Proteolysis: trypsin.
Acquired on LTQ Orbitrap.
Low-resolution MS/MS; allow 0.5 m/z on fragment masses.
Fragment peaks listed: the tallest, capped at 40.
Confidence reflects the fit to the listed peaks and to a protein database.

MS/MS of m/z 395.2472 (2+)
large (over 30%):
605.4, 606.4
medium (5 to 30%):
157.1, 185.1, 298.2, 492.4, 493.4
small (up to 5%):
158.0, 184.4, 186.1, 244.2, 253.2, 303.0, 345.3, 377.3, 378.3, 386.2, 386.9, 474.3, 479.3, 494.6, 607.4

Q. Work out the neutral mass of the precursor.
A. In daltons, 788.480, from (m/z − 1.00728) × 2.

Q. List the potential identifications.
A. AILFTPK
Assignment confidence: 95%
Not ruled out: none in contention

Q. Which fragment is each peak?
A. a2 = 157.1 | b2 = 185.1 | y2 = 244.2 | b3 = 298.2 | y3 = 345.3 | prec-18^2 = 386.2 | y4 = 492.4 | y4 13C = 493.4 | y5 = 605.4 | y5 13C = 606.4

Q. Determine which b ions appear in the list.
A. b2 and b3.

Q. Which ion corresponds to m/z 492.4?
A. m/z 492.4 is due to y4, that is, the last 4 residues (FTPK), charge 1+.

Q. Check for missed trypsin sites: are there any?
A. Zero missed sites.

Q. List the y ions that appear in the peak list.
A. y2, y3, y4 and y5.